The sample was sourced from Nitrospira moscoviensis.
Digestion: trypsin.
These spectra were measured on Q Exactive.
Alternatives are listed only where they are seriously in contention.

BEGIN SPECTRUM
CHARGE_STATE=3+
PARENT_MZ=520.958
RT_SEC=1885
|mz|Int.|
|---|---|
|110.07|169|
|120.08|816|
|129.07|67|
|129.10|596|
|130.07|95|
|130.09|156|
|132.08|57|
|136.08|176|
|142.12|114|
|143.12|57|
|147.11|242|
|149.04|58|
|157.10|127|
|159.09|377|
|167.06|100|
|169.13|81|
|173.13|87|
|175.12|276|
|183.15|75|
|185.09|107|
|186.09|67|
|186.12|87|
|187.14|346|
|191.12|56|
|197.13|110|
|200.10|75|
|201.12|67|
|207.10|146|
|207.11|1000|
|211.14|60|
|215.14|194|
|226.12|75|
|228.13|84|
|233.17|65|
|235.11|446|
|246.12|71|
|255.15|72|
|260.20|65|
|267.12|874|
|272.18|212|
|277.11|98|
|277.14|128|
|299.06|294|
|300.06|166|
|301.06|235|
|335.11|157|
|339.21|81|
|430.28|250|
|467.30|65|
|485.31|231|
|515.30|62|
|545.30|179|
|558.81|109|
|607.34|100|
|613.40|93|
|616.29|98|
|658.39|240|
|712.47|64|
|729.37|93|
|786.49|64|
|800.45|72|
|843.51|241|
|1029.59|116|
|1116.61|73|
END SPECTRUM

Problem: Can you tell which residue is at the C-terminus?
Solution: Residue: arginine (R).

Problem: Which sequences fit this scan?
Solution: SFLPSWGKLDAAIR [very strong]

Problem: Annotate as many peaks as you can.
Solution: {"120.08": "imm(F)", "159.09": "imm(W)", "175.12": "y1", "207.11": "a2", "235.11": "b2", "430.28": "y4", "515.30": "y9^2+", "545.30": "y5", "558.81": "y10^2+", "607.34": "y11^2+", "658.39": "y6", "786.49": "y7", "843.51": "y8", "1029.59": "y9", "1116.61": "y10"}

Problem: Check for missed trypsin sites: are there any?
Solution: 1 altogether: after K8.

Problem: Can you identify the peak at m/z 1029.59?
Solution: m/z 1029.59 is labelled y9, which refers to the last 9 residues (WGKLDAAIR), charge 1+.

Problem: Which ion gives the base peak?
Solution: m/z 207.11 is a2: the first 2 residues (SF), charge 1+, minus CO.